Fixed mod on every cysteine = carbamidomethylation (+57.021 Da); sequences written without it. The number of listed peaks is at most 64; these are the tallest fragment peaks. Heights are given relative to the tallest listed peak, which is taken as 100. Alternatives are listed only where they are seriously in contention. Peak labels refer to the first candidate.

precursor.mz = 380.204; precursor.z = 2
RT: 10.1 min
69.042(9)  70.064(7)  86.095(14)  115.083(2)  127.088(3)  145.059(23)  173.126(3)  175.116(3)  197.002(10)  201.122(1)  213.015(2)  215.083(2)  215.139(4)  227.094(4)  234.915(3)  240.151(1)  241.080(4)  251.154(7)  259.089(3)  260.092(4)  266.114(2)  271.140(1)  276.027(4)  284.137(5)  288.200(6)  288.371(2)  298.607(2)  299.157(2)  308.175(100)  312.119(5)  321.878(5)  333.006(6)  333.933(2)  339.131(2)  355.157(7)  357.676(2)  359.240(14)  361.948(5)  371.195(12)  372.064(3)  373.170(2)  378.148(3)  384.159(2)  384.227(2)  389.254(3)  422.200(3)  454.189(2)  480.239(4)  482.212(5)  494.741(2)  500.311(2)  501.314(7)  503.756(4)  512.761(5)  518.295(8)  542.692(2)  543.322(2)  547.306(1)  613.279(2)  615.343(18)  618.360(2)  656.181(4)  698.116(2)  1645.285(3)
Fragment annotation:
m/z 175.116: y1
m/z 288.200: y2
m/z 389.254: y3
m/z 518.295: y4
m/z 615.343: y5
m/z 308.175: y5(2+)
m/z 145.059: b2
m/z 454.189: b5-H2O
m/z 371.195: precursor-H2O(2+)
m/z 215.139: TI internal
m/z 70.064: immonium P
m/z 86.095: immonium L/I
Best hit: GSPETIR
Probability correct: 0.65
Other candidates: GSPETLR, probability 0.30
The I/L forms fit the peaks equally well.
Measured neutral mass: 758.393 Da

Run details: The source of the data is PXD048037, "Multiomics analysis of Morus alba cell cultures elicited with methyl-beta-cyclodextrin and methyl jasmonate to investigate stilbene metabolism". Sample: Morus alba. Recorded for this sample: material: suspension culture cells; extract: total protein, phenol extraction, tryptic digest; time: 48 h. Protease for the digest: trypsin. The measurements used 6550 iFunnel Q-TOF LC/MS as the mass spectrometer and CID for fragmentation.